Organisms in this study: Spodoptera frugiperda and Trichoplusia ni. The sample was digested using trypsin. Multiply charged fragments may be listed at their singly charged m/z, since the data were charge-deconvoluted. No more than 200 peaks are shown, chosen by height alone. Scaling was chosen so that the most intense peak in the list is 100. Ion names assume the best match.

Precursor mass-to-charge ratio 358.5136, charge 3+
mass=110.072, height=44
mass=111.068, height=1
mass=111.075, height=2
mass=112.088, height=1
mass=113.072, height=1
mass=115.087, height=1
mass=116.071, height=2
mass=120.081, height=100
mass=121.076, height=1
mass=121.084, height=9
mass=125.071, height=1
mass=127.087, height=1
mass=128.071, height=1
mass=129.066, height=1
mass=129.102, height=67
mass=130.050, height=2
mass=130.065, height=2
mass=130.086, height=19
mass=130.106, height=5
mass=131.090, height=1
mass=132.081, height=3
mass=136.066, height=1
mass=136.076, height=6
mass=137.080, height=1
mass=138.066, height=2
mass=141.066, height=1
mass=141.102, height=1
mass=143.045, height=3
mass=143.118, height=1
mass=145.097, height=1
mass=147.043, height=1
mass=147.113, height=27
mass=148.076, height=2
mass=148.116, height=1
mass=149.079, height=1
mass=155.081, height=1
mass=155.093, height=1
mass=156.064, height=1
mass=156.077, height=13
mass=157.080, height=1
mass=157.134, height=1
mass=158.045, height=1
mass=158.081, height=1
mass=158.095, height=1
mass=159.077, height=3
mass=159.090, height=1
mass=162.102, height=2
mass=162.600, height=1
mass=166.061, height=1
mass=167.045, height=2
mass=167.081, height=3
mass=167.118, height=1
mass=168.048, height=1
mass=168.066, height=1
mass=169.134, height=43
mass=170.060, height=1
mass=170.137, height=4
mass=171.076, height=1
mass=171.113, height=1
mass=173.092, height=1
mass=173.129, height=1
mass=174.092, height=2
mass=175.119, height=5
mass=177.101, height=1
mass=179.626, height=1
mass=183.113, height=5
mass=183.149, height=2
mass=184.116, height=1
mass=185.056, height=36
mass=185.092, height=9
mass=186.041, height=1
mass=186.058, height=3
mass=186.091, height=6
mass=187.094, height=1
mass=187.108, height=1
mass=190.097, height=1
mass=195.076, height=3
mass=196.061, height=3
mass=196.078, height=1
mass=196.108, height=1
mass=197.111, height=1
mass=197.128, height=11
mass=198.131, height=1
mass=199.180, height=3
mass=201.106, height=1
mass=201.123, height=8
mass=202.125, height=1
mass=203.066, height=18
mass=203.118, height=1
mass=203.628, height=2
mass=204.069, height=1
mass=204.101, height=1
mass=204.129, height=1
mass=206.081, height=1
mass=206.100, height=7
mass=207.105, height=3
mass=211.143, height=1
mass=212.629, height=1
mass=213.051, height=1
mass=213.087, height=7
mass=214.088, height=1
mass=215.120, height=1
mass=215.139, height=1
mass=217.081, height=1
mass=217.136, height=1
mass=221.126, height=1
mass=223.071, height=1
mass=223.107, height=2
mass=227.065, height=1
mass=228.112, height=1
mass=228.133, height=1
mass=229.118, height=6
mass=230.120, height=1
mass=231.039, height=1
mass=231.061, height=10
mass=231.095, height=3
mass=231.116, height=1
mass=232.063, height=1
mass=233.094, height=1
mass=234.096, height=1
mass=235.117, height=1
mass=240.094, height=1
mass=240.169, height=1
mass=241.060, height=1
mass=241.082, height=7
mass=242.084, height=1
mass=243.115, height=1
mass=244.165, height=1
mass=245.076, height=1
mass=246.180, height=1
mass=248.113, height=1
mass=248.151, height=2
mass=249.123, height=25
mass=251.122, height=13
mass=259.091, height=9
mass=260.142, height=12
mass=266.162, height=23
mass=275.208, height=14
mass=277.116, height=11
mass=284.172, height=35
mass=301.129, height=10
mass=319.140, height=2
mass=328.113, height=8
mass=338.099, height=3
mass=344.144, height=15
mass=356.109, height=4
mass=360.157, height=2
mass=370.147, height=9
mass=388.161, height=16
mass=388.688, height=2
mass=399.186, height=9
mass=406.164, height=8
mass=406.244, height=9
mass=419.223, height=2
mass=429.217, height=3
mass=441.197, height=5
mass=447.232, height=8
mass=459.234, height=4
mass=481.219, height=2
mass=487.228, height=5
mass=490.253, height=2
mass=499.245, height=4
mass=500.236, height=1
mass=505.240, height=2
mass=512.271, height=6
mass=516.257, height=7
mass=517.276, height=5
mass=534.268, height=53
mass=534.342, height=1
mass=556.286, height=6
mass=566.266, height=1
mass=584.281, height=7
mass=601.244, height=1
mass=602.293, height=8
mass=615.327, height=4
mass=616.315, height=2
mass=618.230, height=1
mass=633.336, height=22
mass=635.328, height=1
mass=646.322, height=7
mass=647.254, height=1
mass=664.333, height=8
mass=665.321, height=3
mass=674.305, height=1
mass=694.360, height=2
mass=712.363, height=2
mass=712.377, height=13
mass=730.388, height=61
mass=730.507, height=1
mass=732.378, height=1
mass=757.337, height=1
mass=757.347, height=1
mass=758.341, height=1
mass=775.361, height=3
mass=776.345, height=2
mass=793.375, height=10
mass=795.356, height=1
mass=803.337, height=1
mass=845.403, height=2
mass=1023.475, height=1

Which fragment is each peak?
147.113 is y1 +K; 284.172 is y2 +H; 447.232 is y3 +Y; 534.268 is y4 +S; 633.336 is y5 +V; 730.388 is y6 +P; 229.118 is b2 +ID; 344.144 is b3 +D; 441.197 is b4 +P; 129.102 is y1-18; 130.086 is y1-17; 266.162 is y2-18; 516.257 is y4-18; 615.327 is y5-18; 616.315 is y5-17; 712.377 is y6-18; 201.123 is a2; 328.113 is DDP internal; 388.161 is SYH internal; 399.186 is DPVS internal; 487.228 is VSYH internal; 584.281 is PVSYH internal; 110.072 is H immonium; 136.076 is Y immonium; 111.075 is H immonium+i; 131.090 is y1-17+i; 137.080 is Y immonium+i; 148.116 is y1+i; 202.125 is a2+i; 230.120 is b2+i

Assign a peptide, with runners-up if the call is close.
IDDPVSYHK, near certain, 99%

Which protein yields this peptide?
CTP synthase (LOC118268321, A0A9R0D3D2, Spodoptera frugiperda), residues 352 to 360; it is shared, with other genes numbering 2.

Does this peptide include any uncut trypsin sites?
It has none.

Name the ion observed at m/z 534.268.
m/z 534.268 is identified as y4, representing the last 4 residues (SYHK), charge 1+.